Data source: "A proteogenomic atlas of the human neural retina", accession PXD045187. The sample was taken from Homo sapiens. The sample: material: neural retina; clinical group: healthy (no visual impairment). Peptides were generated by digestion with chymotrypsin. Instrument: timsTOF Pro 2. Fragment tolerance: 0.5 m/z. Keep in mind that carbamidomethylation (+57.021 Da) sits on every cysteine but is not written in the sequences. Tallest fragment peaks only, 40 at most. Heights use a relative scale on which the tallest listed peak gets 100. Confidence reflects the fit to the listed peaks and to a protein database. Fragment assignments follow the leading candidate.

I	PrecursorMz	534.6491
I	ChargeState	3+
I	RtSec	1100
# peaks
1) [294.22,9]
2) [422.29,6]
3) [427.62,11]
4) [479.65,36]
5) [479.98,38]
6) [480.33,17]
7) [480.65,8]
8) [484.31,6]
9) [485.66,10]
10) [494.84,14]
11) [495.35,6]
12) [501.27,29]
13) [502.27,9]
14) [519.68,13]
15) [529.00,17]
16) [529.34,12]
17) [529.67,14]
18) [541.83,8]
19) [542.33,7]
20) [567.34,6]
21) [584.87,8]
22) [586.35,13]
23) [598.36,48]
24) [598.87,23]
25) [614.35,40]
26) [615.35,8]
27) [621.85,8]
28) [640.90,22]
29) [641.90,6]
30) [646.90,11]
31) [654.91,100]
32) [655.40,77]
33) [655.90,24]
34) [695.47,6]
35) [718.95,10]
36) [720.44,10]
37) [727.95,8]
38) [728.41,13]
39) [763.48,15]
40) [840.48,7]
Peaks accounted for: 294.22 y2 | 479.98 b12^3 | 494.84 y8^2 | 501.27 b4 | 502.27 b4 isotope | 529.00 precursor-18^3 | 541.83 b9^2 | 586.35 a5 | 598.36 b10^2 | 614.35 b5 | 654.91 b11^2 | 718.95 b12^2 | 763.48 y6
Candidates, best first:
1. RSEQLPKKDIIKF	99%
Molecular formula: C73H124N20O20 | Theoretical neutral mass: 1600.9301 Da | Mass error: -2.9 ppm | Matched intensity: 48% | Cleavages seen: 7 of 12 | Taxon: Homo sapiens | Residues whose order the peaks leave open: R1-Q4, P6-K7, K8-D9